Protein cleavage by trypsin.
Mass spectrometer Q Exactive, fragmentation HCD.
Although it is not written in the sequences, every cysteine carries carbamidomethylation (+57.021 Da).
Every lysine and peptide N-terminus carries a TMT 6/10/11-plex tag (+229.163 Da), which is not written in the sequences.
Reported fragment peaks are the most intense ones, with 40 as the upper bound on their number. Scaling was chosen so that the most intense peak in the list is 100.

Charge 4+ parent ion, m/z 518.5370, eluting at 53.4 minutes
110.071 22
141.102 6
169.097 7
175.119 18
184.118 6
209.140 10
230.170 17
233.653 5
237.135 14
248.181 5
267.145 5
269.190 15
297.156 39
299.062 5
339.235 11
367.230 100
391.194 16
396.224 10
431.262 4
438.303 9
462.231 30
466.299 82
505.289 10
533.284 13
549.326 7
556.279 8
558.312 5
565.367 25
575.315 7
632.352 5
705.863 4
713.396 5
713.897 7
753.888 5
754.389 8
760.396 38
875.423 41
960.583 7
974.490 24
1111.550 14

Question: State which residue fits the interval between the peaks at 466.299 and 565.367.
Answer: The spacing of 99.068 matches valine (V), whose residue mass is 99.068.

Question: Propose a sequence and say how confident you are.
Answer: {"HVVPAQVHVN[+0.9840]GGALASER": "secure"}

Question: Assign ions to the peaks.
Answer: {"immonium H": 110.071, "int PA-CO": 141.102, "int PA": 169.097, "y1": 175.119, "b1 2+": 184.118, "int VH-CO": 209.140, "intact tag": 230.170, "b2 2+": 233.653, "int VH": 237.135, "int PAQ": 297.156, "a1": 339.235, "b1": 367.230, "y3": 391.194, "int VPAQ": 396.224, "b6 2+": 431.262, "a2": 438.303, "y4": 462.231, "b2": 466.299, "int PAQVH": 533.284, "b8 2+": 549.326, "y11 2+": 556.279, "b3": 565.367, "y5": 575.315, "int PAQVHV": 632.352, "b12 2+": 713.396, "b12 2+ M+1": 713.897, "y15 2+": 753.888, "y8": 760.396, "y9": 875.423, "b7": 960.583, "y10": 974.490, "y11": 1111.550}

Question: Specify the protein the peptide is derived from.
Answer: Tensin-1 (TNS1, Q9HBL0), residues 604 to 621.